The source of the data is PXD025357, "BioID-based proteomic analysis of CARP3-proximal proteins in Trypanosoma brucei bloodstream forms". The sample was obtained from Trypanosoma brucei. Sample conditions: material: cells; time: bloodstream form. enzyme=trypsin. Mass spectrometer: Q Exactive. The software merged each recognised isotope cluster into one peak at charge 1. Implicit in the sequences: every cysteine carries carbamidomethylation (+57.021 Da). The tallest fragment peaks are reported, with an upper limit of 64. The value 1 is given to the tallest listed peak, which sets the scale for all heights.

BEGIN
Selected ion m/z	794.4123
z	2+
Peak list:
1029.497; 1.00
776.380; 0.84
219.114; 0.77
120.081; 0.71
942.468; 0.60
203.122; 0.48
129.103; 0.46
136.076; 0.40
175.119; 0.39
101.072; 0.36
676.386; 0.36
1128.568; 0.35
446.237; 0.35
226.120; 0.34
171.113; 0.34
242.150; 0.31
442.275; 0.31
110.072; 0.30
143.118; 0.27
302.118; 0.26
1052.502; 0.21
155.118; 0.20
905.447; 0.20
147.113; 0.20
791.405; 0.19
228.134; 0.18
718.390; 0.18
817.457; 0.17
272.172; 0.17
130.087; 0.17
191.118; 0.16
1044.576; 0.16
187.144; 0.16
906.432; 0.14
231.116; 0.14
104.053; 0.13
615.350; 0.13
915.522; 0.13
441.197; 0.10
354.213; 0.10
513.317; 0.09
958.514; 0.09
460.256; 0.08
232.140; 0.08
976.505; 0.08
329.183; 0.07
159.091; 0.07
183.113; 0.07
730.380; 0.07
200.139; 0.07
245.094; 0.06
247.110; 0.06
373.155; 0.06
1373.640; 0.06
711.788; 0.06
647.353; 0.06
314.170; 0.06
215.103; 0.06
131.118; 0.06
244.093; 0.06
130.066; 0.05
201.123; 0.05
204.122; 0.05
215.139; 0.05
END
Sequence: AFLQVSPDDVNNIR [0.99]
Modifications: none
Molecular formula: C69H110N20O23
Precursor error: +3.0 ppm
Protein's organism: Trypanosoma brucei
Interpreted peaks: 175.119 y(1); 615.350 y(5); 730.380 y(6); 942.468 y(8); 1029.497 y(9); 1128.568 y(10); 219.114 b(2); 460.256 b(4); 191.118 a(2); 101.072 imm(Q); 120.081 imm(F)